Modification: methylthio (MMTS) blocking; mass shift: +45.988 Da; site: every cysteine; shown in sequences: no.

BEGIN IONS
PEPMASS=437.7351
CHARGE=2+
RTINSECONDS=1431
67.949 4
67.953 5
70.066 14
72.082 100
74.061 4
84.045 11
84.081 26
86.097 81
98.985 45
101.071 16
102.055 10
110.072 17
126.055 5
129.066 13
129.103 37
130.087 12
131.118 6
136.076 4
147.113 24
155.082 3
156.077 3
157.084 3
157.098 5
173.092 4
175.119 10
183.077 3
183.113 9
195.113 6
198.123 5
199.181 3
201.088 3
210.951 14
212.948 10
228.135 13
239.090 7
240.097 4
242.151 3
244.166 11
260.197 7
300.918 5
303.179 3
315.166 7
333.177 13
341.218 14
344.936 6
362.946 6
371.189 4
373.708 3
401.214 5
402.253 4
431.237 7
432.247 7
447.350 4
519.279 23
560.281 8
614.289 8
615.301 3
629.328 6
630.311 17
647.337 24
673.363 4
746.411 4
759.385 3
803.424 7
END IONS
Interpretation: AGVQSVGEK
P(correct): 99%
Modified residues: none
Molecular formula: C36H63N11O14
Error: +0.1 ppm
Explained intensity: 50%
Bond coverage: 7 of 8
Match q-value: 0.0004
Protein: Zinc finger CCCH domain-containing protein 18 (ZC3H18, Q86VM9)
Residues: 169-177
Precursor neutral mass: 873.456 Da
Residues the ladder does not order: G7-E8
Explained peaks:
- imm. V, 72.082
- imm. E-H2O, 84.045
- imm. K-NH3, 84.081
- a2, 101.071
- imm. E, 102.055
- b2, 129.066
- y1-H2O, 129.103
- y1-NH3, 130.087
- y1, 147.113
- b3, 228.135
- y3-H2O, 315.166
- y3, 333.177
- y7²⁺, 373.708
- y4, 432.247
- y5, 519.279
- y6-H2O, 629.328
- y6-NH3, 630.311
- y6, 647.337
- y7, 746.411
- y8, 803.424

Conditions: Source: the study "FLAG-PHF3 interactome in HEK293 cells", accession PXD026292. The sample was sourced from Homo sapiens. The study identifies PHF3 as a reader of the phosphorylated RNA polymerase II C-terminal domain and a regulator of transcription and mRNA stability. This dataset maps the PHF3 interactome: FLAG-tagged PHF3 was transiently expressed in HEK293T cells and immunoprecipitated with anti-FLAG beads, with empty-vector immunoprecipitations as controls, across several independent experiments. Sample conditions: strain: HEK293T; material: cells (anti-FLAG immunoprecipitate); time: 48 h after transfection. enzyme=trypsin. The instrument in this experiment was Q Exactive; ions were fragmented by HCD.